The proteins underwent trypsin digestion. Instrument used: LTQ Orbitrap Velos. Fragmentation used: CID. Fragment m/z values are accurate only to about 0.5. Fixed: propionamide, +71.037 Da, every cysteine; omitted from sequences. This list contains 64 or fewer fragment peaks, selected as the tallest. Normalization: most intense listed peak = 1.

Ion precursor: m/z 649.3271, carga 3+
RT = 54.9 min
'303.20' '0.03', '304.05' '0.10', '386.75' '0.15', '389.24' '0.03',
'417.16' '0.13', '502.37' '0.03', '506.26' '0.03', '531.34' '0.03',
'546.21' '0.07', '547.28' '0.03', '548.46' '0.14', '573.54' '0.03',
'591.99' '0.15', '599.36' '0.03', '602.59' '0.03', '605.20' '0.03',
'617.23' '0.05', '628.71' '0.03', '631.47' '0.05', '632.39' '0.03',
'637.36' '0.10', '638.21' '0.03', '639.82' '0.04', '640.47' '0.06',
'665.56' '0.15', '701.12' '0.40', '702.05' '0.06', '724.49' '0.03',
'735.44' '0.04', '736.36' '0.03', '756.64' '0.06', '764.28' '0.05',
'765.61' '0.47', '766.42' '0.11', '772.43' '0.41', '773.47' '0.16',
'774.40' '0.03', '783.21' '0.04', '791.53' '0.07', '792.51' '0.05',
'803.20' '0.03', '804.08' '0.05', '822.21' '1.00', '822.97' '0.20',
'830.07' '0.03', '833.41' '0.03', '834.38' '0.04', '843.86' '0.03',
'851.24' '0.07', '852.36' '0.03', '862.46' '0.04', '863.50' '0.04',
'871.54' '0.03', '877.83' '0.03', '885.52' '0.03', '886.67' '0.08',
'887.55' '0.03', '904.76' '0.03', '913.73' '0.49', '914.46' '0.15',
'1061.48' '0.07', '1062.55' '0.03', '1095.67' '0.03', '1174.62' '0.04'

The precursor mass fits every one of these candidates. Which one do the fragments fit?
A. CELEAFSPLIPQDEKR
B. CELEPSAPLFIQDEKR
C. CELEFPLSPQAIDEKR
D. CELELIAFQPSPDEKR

A fits best.

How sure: 99%
What each peak is:
303.20	y2
772.43	y6
386.75	y6²⁺
885.52	y7
1095.67	y9
548.46	y9²⁺
591.99	y10²⁺
665.56	y11²⁺
701.12	y12²⁺
765.61	y13²⁺
304.05	b2
417.16	b3
546.21	b4
617.23	b5
764.28	b6
1061.48	b9
531.34	b9²⁺
1174.62	b10
833.41	b7-H2O
822.21	y14²⁺ or b14²⁺
773.47	y6 M+1
1062.55	b9 M+1